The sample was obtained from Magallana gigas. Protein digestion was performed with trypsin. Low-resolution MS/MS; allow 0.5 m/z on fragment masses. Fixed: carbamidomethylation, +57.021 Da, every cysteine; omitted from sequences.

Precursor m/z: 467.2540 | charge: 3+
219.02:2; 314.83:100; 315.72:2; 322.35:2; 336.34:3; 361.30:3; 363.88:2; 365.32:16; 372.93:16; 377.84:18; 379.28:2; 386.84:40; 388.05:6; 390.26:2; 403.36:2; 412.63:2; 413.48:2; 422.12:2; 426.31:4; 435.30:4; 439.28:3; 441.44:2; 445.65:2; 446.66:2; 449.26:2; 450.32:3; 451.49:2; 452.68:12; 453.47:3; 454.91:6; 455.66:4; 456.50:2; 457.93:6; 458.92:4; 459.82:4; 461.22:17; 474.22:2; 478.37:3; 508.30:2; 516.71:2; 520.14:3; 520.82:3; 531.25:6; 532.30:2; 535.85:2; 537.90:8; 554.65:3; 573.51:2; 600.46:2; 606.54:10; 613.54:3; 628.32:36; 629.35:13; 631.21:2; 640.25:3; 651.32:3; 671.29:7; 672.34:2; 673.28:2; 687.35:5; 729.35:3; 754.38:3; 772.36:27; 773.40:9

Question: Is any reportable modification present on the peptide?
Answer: No modifications to list.

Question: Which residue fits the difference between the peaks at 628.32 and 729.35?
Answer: Gap 101.03: threonine (T), residue mass 101.05.

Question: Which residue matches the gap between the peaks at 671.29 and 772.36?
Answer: The separation is 101.07, consistent with threonine (T) at residue mass 101.05.

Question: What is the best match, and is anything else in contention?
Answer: YGHTLVTPGLWR
Match confidence: 0.99

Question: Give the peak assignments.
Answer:
- 314.83: y5 2+
- 365.32: y6 2+
- 377.84: b7-H2O 2+
- 386.84: b7 2+
- 461.22: parent-H2O 3+
- 474.22: y3
- 531.25: y4
- 532.30: y4 M+1
- 628.32: y5
- 629.35: y5 M+1
- 671.29: b6
- 672.34: b6 M+1
- 729.35: y6
- 754.38: b7-H2O
- 772.36: b7
- 773.40: b7 M+1

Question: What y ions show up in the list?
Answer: y3, y4, y5 and y6.

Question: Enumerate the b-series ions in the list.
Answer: b6 and b7.

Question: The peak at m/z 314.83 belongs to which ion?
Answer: It is y5 2+ at m/z 314.83: the last 5 residues (PGLWR), charge 2+.

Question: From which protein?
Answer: NAD(P)H oxidase (H2O2-forming) (CGI_10025370, K1REJ8), residues 274 to 285; it is shared, with other genes numbering 2.